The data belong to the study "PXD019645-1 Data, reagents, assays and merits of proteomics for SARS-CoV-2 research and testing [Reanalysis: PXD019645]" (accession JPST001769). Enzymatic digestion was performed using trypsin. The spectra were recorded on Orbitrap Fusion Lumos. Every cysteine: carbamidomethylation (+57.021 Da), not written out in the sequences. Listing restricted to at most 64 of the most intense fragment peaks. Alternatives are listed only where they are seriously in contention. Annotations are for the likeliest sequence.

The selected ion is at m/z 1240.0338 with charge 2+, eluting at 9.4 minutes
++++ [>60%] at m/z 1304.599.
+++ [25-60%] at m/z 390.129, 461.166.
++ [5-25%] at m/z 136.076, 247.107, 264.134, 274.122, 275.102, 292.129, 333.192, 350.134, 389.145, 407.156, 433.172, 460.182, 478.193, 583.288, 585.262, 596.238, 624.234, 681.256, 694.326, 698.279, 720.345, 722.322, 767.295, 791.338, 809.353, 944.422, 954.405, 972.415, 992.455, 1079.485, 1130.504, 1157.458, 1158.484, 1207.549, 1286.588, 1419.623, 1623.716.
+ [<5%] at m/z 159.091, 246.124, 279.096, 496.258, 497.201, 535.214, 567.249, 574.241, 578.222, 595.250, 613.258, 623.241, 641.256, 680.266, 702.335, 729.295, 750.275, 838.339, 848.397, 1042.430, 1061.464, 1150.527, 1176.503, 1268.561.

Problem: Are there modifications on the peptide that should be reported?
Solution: Nope.

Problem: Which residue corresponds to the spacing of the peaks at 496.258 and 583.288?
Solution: The two peaks differ by 87.030; this matches serine (S), residue mass 87.032.

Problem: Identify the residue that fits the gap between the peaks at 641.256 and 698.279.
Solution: The match is glycine (G): gap 57.023, residue mass 57.021.

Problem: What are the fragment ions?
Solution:
  136.076 imm(Y)
  159.091 imm(W)
  264.134 a2
  275.102 b2-NH3
  279.096 YD internal
  292.129 b2
  333.192 y2
  350.134 YDA internal
  389.145 b3-H2O
  390.129 b3-NH3
  407.156 b3
  460.182 b4-H2O
  461.166 b4-NH3
  478.193 b4
  496.258 y3
  574.241 HSYW internal
  583.288 y4
  613.258 a5
  623.241 b5-H2O
  624.234 b5-NH3
  641.256 b5
  680.266 b6-H2O
  681.256 b6-NH3
  698.279 b6
  702.335 y5-H2O
  720.345 y5
  767.295 b7-H2O
  838.339 b8-H2O
  848.397 y6
  992.455 y8
  1042.430 b10-H2O
  1079.485 y9
  1150.527 y10
  1157.458 b11-H2O
  1207.549 y11
  1286.588 y12-H2O
  1304.599 y12
  1419.623 y13
  1623.716 y15

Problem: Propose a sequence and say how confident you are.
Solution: QYDAYGSAGFDPGASGSQHSYWK [99%]

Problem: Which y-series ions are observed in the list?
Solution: y2, y3, y4, y5, y6, y8, y9, y10, y11, y12, y13 and y15.

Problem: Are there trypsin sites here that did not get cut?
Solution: No.

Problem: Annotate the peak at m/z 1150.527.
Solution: You are looking at y10 at m/z 1150.527, which corresponds to the last 10 residues (ASGSQHSYWK), charge 1+.